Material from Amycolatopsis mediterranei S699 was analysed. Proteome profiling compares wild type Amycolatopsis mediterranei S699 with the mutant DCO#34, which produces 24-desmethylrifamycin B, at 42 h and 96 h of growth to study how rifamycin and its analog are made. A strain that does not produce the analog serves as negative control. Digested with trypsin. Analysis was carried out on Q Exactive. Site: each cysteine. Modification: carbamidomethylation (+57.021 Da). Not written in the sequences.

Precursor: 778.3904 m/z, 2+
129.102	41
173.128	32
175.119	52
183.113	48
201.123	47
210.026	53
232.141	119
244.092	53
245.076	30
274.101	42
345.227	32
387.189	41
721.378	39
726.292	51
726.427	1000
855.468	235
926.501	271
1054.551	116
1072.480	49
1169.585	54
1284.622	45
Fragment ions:
* 173.13 = a2
* 175.12 = y1
* 183.11 = b2-H2O
* 201.12 = b2
* 232.14 = y2
* 244.09 = internal DQ
* 274.10 = internal SAD
* 345.23 = y3
* 387.19 = b4
* 726.43 = y7
* 855.47 = y8
* 926.50 = y9
* 1054.55 = y10
* 1169.59 = y11
* 1284.62 = y12
Call: ISADDQAEPGQVLGR
Match confidence: confident
Modified residues: none
Calculated mass: 1554.7638 Da
Intensity explained: 89%
Cleavages seen: 10 of 14
Species: Amycolatopsis mediterranei
Precursor neutral mass: 1554.766 Da
Order taken from the database: I1-S2, P9-V12